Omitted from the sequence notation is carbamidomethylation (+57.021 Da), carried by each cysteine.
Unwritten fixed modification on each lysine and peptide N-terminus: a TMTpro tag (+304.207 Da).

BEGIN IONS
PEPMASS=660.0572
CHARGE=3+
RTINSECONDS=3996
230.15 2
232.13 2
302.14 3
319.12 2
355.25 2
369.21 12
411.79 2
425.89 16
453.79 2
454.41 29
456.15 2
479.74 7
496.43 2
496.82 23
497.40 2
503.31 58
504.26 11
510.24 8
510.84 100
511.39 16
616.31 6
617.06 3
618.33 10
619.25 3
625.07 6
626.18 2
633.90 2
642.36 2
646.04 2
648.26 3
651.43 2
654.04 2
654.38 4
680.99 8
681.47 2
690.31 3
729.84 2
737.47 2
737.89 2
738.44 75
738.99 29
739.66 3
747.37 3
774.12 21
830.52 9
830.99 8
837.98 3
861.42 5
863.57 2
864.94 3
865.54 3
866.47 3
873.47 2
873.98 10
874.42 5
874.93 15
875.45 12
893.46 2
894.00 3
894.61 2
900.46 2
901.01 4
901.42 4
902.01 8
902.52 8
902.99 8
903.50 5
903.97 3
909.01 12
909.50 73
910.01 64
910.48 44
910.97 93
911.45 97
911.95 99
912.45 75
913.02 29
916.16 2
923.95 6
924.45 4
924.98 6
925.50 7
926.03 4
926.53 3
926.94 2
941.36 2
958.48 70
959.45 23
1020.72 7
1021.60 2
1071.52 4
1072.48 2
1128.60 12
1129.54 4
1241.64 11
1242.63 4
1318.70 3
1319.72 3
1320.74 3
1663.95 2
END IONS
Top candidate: KLGLPNEDALSGR (99%)
Modified residues: only the fixed ones
Chemical formula: C74[13C]14H150N20[15N]4O26
Calculated monoisotopic mass: 1977.1504 Da
Error: -0.3 ppm
Bond coverage: 12 of 12
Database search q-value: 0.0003
Source protein: Thioredoxin reductase (KY5_4053, A0A291QBI7)
Protein positions: 119-131
Taxon: Streptomyces formicae
Measured neutral mass: 1977.150 Da
Assigned peaks: {"y2": 232.13, "y3": 319.12, "y5": 503.31, "y6": 618.33, "y7": 747.37, "y8": 861.42, "y9": 958.48, "y9++": 479.74, "y10": 1071.52, "y11": 1128.60, "y12": 1241.64, "b1": 737.47, "b1++": 369.21, "b2++": 425.89, "b3++": 454.41, "b4": 1020.72, "b4++": 510.84, "b7++": 680.99, "b8++": 738.44, "b9++": 774.12, "b10++": 830.52, "b11++": 873.98, "b12++": 902.99, "y3-NH3": 302.14, "y5 iso1": 504.26, "y6 iso1": 619.25, "y9 iso1": 959.45, "b4 iso1": 1021.60, "y10 iso1": 1072.48, "y11 iso1": 1129.54, "y12 iso1": 1242.63}

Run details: The sample was taken from Streptomyces formicae. Conditions of this sample: material: whole-cell biomass; medium: SFM agar; time: 5 days growth. Digestion: trypsin. Tandem mass spectra were obtained on Orbitrap Eclipse by means of CID fragmentation. Expect fragment mass errors of up to 0.5 m/z.